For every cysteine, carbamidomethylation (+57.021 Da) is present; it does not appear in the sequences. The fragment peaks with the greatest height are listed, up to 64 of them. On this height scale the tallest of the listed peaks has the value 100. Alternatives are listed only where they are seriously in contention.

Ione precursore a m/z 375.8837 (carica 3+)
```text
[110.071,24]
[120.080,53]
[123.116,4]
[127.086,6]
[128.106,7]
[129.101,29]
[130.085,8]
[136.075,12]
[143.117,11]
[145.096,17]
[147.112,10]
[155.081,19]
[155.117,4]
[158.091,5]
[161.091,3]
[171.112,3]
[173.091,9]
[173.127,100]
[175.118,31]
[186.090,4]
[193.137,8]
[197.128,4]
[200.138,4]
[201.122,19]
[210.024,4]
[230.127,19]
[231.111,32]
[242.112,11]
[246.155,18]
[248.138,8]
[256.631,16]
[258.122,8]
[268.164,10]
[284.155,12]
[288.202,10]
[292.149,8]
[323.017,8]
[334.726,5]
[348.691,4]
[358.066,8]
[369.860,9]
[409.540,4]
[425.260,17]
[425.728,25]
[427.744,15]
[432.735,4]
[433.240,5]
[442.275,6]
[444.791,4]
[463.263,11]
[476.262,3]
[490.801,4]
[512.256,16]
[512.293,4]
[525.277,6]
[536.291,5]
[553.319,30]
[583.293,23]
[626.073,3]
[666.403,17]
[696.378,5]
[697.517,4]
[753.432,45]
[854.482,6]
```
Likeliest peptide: TVATSLQHLR - 99%
Modified residues: none; Formula: C48H84N16O15; Monoisotopic mass: 1124.6302 Da; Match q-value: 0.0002; Organism: Homo sapiens; Observed mass: 1124.629 Da
Assigned peaks: H immonium (110.071), y1-NH3 (158.091), a2 (173.127), y1 (175.118), b2 (201.122), y2 (288.202), y3 (425.260), y7 2+ (427.744), y8 2+ (463.263), b9 2+ (476.262), y4-NH3 (536.291), y4 (553.319), y5 (666.403), y6 (753.432), y7 (854.482)

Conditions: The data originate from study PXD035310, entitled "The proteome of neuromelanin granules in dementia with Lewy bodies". organism=Homo sapiens. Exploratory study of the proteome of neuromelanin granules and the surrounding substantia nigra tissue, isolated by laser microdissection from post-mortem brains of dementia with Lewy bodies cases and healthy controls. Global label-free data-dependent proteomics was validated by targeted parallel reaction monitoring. The digest was prepared with trypsin. How were the spectra acquired? On Orbitrap Fusion Lumos, using HCD.